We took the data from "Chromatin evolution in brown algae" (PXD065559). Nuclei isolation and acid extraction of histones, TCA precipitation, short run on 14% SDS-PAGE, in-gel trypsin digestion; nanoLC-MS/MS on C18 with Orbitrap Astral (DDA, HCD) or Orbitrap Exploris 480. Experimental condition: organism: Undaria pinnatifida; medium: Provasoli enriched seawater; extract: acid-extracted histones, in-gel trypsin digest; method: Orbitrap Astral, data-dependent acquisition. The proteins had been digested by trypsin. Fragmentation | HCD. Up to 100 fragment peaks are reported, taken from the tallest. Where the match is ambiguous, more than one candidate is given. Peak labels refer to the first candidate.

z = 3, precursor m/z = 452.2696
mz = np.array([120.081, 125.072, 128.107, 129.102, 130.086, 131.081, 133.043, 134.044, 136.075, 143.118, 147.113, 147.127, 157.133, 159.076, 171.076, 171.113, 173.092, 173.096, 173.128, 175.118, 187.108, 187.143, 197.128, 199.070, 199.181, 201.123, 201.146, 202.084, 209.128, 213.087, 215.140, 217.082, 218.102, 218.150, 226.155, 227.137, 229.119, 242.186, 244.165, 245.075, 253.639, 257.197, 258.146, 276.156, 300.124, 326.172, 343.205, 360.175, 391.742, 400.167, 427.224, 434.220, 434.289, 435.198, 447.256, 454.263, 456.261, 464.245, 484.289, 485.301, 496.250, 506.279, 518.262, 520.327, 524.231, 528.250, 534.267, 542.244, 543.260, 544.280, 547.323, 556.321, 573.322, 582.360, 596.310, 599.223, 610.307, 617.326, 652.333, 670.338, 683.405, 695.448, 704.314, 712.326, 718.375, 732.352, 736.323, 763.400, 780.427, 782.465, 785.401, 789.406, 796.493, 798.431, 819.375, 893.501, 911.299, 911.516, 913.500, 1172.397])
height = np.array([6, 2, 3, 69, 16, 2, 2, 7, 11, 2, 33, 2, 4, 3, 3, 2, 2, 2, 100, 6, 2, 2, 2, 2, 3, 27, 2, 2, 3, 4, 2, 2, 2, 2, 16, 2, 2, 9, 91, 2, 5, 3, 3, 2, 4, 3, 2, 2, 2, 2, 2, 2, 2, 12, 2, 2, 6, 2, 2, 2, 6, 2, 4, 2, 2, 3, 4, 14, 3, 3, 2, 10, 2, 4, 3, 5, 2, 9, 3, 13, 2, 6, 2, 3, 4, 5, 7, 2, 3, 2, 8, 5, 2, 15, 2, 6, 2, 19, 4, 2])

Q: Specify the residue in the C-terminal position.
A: It is lysine (K).

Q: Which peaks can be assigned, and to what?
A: 173.128 [a2]; 244.165 [y2]; 129.102 [y1-H2O]; 147.113 [y1]; 201.123 [b2]; 226.155 [y2-H2O]; 130.086 [y1-NH3]; 542.244 [int PDLTD]; 670.338 [y6-H2O]; 556.321 [b10^2]; 242.186 [int LK]; 785.401 [y7]; 913.500 [y8]; 213.087 [int PD]; 257.197 [int KK]; 326.172 [int PDL]; 573.322 [y5]; 197.128 [int LT-H2O]; 227.137 [y2-NH3]; 391.742 [b7^2]; 229.119 [int DL]; 454.263 [int KPDL]; 215.140 [int LT]; 217.082 [int TD]; 187.143 [int LT-CO]; 199.070 [int TD-H2O]

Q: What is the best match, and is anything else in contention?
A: SILKKPDLTDPK
How sure: 0.98
Lower-ranked matches: none in contention

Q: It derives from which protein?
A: Cytochrome b6-f complex subunit 4 (petD, A0A0R6M1X7, Undaria pinnatifida), residues 2 to 13; it is shared, with other genes numbering 1.

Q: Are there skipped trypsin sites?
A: Yes, 1: after K4.

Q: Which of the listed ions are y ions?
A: y1, y2, y5, y7 and y8.